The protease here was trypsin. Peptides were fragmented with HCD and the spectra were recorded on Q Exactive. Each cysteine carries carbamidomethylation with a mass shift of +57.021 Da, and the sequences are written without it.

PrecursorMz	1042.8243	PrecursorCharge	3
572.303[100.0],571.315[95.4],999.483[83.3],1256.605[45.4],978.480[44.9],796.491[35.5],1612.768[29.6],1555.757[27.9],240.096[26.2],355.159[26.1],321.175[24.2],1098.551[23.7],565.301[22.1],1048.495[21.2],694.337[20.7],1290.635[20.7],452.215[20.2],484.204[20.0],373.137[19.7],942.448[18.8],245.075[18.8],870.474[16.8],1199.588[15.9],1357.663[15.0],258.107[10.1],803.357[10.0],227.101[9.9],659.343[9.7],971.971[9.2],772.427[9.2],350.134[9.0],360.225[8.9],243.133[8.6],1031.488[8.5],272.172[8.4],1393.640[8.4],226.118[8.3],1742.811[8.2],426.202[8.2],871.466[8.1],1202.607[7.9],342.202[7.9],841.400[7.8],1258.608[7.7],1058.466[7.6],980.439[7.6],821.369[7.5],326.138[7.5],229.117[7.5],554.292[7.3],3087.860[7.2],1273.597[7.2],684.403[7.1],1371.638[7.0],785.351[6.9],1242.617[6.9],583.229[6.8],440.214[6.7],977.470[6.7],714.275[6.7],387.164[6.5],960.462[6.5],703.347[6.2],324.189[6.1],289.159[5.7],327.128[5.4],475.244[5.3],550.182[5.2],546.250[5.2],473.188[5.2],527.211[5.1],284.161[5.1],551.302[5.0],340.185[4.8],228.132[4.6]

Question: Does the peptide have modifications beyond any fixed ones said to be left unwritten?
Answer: Negative.

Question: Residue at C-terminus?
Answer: K = lysine.

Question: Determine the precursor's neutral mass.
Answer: 3125.451 Da, which is the difference m/z − 1.00728 multiplied by 3.

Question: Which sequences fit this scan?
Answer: {"EQFDSLTPLPEQEGPTTGTVGTFELMSSK": "90%"}

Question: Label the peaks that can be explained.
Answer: b2-H2O = 240.096; b2 = 258.107; y3 = 321.175; internal LPE = 340.185; internal FDS = 350.134; internal PEQ = 355.159; b3-H2O = 387.164; y4 = 452.215; internal PEQE = 484.204; y5 = 565.301; y6 = 694.337; b7-H2O = 803.357; b7 = 821.369; y7 = 841.400; y8 = 942.448; y9 = 999.483; b9 = 1031.488; y20^2+ = 1048.495; y10 = 1098.551; y11 = 1199.588; y12 = 1256.605; y13 = 1357.663; y15 = 1555.757; y16 = 1612.768